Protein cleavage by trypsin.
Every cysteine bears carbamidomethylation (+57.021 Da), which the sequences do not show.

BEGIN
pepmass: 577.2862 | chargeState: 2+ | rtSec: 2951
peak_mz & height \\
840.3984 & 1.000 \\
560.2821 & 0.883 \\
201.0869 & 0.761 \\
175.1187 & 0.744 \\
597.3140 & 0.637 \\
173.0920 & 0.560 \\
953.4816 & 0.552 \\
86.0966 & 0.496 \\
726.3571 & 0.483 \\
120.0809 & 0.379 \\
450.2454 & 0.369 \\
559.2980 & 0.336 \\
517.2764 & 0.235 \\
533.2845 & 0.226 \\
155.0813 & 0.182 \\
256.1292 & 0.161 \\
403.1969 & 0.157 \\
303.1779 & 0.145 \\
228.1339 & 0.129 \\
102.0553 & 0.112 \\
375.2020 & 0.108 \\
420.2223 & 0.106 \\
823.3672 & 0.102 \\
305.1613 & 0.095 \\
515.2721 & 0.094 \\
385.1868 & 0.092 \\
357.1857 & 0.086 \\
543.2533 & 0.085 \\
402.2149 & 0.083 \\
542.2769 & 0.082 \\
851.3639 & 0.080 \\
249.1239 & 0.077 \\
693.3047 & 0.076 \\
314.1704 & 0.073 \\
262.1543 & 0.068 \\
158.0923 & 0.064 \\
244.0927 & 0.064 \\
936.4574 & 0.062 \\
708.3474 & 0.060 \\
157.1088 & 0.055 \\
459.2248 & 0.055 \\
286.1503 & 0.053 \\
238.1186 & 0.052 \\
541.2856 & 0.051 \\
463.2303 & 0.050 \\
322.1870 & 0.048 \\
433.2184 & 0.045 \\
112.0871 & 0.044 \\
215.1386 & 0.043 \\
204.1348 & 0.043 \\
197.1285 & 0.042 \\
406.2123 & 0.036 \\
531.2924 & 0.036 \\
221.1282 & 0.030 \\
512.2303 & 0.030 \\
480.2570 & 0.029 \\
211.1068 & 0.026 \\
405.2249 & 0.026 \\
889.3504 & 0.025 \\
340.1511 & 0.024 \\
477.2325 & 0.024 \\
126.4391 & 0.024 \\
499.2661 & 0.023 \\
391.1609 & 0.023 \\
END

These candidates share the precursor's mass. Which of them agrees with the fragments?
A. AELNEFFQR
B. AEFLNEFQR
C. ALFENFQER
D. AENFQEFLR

A, which is AELNEFFQR. b and y ions with a match: 9 for A, 5 for B, 1 for C and 4 for D.

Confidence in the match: 99%
Ion assignments: {"immonium L/I": 86.0966, "immonium E": 102.0553, "immonium R-NH3": 112.0871, "immonium F": 120.0809, "y1-H2O": 157.1088, "y1-NH3": 158.0923, "a2": 173.0920, "y1": 175.1187, "b2": 201.0869, "int(LN)": 228.1339, "int(NE)": 244.0927, "y2-NH3": 286.1503, "y2": 303.1779, "b3": 314.1704, "int(NEF)": 391.1609, "y3-NH3": 433.2184, "y3": 450.2454, "y4": 597.3140, "y5-H2O": 708.3474, "y5": 726.3571, "y6-NH3": 823.3672, "y6": 840.3984, "y7-NH3": 936.4574, "y7": 953.4816}